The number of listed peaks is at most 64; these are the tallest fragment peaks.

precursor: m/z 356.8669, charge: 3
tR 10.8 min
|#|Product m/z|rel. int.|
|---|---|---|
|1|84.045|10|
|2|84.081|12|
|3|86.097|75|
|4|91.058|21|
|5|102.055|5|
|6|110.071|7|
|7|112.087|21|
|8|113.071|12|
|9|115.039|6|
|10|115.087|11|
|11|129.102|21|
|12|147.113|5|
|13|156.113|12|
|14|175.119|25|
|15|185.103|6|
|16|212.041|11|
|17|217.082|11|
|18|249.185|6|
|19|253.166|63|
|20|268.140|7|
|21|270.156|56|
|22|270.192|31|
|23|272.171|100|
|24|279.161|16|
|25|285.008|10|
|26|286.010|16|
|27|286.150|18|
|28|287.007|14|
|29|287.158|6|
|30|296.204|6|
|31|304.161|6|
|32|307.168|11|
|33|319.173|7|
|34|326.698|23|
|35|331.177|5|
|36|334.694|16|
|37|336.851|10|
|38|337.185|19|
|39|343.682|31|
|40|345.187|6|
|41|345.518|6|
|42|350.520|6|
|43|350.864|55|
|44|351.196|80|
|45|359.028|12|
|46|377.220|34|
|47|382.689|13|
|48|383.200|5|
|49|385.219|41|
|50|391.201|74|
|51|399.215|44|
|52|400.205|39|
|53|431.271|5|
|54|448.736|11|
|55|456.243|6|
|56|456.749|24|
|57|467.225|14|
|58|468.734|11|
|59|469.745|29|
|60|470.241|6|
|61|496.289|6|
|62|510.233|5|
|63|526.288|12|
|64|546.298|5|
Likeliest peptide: LRP(ox)EREPR
Assignment confidence: 65%
Precursor neutral mass: 1067.579 Da
Fragment assignments: 84.045 [E-H2O immonium] | 86.097 [L/I immonium] | 102.055 [E immonium] | 112.087 [R-NH3 immonium] | 175.119 [y1] | 253.166 [b2-NH3] | 268.140 [int(ER-H2O)] | 270.156 [y4-H2O++] | 270.192 [b2] | 272.171 [y2] | 279.161 [y4++] | 286.150 [int(ER)] | 319.173 [y7+++] | 334.694 [b5++] | 343.682 [y5++] | 350.864 [p-H2O+++] | 351.196 [p-NH3+++] | 383.200 [y3-H2O] | 391.201 [y6-H2O++] | 399.215 [b6++] | 400.205 [y6++] | 469.745 [y7-NH3++]

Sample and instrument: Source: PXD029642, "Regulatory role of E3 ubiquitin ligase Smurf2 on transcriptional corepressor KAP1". Species of origin: Homo sapiens. The study asks how the E3 ubiquitin ligase SMURF2 binds, ubiquitinates and regulates the transcriptional corepressor KAP1. FLAG-KAP1 was co-expressed in HEK293T cells with wild-type SMURF2, catalytically inactive SMURF2 (CG) or an empty MYC vector. FLAG-KAP1 complexes were immunoprecipitated and analysed by mass spectrometry to define the KAP1 interactome and its ubiquitination. Conditions of this sample: strain: HEK293T; material: cells; genotype: FLAG-KAP1 overexpression. Enzymatic digestion was performed using trypsin. These are HCD spectra acquired on Q Exactive.